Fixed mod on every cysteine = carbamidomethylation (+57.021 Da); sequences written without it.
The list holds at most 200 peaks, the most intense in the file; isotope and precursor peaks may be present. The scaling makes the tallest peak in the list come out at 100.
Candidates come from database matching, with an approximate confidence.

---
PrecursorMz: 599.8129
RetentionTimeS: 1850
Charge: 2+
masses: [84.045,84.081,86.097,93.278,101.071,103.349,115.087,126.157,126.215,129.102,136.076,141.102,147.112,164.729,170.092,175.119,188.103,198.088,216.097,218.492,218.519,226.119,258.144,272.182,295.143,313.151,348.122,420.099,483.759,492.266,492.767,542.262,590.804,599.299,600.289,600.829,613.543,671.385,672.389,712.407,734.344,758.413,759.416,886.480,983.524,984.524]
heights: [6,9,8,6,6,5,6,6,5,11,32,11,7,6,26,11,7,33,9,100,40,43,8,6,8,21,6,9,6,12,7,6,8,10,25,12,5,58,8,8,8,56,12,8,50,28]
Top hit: QSPQSPTQAVR - confident
Mods: none
Chemical formula: C49H83N17O18
Matched intensity: 50%
Protein match: Acetyl-CoA carboxylase, isoform A (Acc, A1Z784)
Location: 1650-1660
Taxon: Drosophila melanogaster
Order not fixed by the main ion series: Q1-S2, P6-V10
Fragment annotation:
y1+: 175.119
y6+: 671.385
y7+: 758.413
y8+: 886.480
y9+: 983.524
y9++: 492.266
b2+: 216.097
b3+: 313.151
b2-H2O+: 198.088
b3-H2O+: 295.143
a1+: 101.071
a2+: 188.103
precursor-H2O++: 590.804
internal PQ: 226.119
imm. Q-NH3: 84.045
y9++ 13C: 492.767
y6+ 13C: 672.389
y7+ 13C: 759.416
y9+ 13C: 984.524

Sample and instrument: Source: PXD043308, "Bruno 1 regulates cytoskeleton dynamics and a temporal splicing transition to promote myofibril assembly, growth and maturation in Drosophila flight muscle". This one is from Drosophila melanogaster. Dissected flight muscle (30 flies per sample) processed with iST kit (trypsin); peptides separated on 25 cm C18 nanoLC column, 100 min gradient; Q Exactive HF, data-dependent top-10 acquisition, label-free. Sample conditions: material: flight muscle. The proteins were cleaved with trypsin. Setup: Q Exactive HF, HCD.